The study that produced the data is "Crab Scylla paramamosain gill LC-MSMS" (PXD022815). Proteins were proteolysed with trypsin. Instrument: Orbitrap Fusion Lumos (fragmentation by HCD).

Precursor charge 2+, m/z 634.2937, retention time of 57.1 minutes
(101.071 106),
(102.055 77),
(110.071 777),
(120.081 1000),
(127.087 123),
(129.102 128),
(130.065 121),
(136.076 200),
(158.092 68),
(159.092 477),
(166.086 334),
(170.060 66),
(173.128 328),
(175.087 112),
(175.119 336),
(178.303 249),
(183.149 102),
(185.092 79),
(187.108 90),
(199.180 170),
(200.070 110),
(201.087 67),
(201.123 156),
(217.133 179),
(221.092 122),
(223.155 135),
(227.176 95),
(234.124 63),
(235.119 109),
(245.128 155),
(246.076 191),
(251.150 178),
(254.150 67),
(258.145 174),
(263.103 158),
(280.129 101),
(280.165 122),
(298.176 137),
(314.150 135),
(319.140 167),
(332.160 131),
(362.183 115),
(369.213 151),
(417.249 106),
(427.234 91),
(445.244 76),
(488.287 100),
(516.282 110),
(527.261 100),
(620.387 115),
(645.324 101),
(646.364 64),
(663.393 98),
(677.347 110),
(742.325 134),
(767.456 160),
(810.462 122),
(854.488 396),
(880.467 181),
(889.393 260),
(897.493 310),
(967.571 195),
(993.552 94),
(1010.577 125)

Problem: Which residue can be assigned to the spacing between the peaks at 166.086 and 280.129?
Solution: A residue mass of 114.043, that of asparagine (N), matches the observed gap of 114.043.

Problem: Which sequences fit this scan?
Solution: FPSLAEEDVNF [0.99]

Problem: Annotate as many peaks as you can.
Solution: 102.055 immonium E, 120.081 immonium F, 166.086 y1, 217.133 a2, 245.128 b2, 263.103 y2-NH3, 280.129 y2, 280.165 internal PSL-H2O, 298.176 internal PSL, 314.150 b3-H2O, 332.160 b3, 369.213 internal PSLA, 417.249 a4, 427.234 b4-H2O, 445.244 b4, 488.287 a5, 516.282 b5, 645.324 b6, 889.393 b8